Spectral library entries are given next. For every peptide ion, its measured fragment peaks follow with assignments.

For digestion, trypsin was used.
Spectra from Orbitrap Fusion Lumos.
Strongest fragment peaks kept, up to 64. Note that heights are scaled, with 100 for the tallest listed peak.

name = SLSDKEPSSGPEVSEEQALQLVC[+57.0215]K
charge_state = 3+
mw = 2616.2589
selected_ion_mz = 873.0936
	129.102|21 y1-H2O
	130.086|9 y1-NH3
	147.113|14 y1
	155.081|6 int. GP
	173.128|85 a2
	201.123|27 b2
	217.082|12 int. SE
	227.102|23 int. EP
	240.098|7
	242.150|14 int. LQ
	260.106|7 int. VC[+57.0215]
	284.124|11 int. GPE
	289.131|9 y2-H2O
	290.112|7 y2-NH3
	307.142|100 y2
	311.133|8
	313.186|15 int. QAL
	326.170|7 int. PEV
	331.160|7 int. SDK
	346.123|7 int. SEE
	355.236|9 int. LQL
	371.155|6 int. SGPE
	406.210|39 y3
	424.222|9
	426.269|8 int. ALQL
	440.175|8
	441.240|6
	460.202|12 int. SDKE
	519.295|41 y4
	525.335|6
	531.275|9 b5
	545.222|11
	555.238|16 int. PSSGPE
	626.298|7
	630.329|22 y5-NH3
	642.309|20 b6-H2O
	647.356|25 y5
	654.307|16
	658.301|8
	660.317|47 b6
	741.342|6
	757.366|7 b7
	760.437|36 y6
	788.341|9
	831.476|39 y7
	844.404|10 b8
	899.430|8
	931.440|7 b9
	942.504|15 y8-NH3
	959.534|9 y8
	960.554|8
	986.437|8
	988.454|34 b10
	1014.434|33
	1088.569|26 y9
	1113.491|10
	1182.526|6
	1198.552|8
	1214.555|35 b12
	1218.632|6
	1286.614|9
	1304.658|12 y11
	1305.648|16
	1314.620|6
Assignment confidence: 99%

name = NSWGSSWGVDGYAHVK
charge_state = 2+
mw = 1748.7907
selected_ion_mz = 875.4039
	110.071|10 imm H
	126.055|5
	130.065|13
	138.055|8
	147.113|9 y1
	157.061|6
	159.092|100 imm W
	174.087|16 a2
	178.211|6
	199.181|8
	202.081|23 b2
	209.103|6 int. AH
	237.134|16 int. HV
	244.108|10 int. WG
	246.123|9 int. SW-CO
	246.181|8 y2
	255.135|9
	274.120|10 int. SW
	307.145|6
	308.173|9 int. AHV
	313.132|6 int. SWG-H2O
	331.140|9 int. SWG
	343.142|5
	370.151|16 b3-H2O
	371.136|5 b3-NH3
	383.239|32 y3
	388.161|26 b3
	400.164|8
	407.195|5
	427.174|9 b4-H2O
	428.165|5
	429.190|5 int. GYAH
	445.185|5 b4
	454.275|27 y4
	469.232|20
	487.194|7
	500.262|6
	522.226|6
	528.260|7
	544.218|9
	596.205|6
	621.297|6
	643.286|11
	674.362|46 y6
	693.223|5
	700.305|17
	771.389|6 y7-H2O
	789.386|33 y7
	799.379|12
	886.382|6
	888.460|10 y8
	945.477|77 y9
	973.423|5
	985.453|7
	1060.461|7
	1117.470|8
	1131.561|32 y10
	1216.547|9
	1218.580|20 y11
	1219.599|9
	1305.601|17 y12
	1341.696|5
	1344.638|8 y13-H2O
	1362.637|55 y13
Assignment confidence: 99%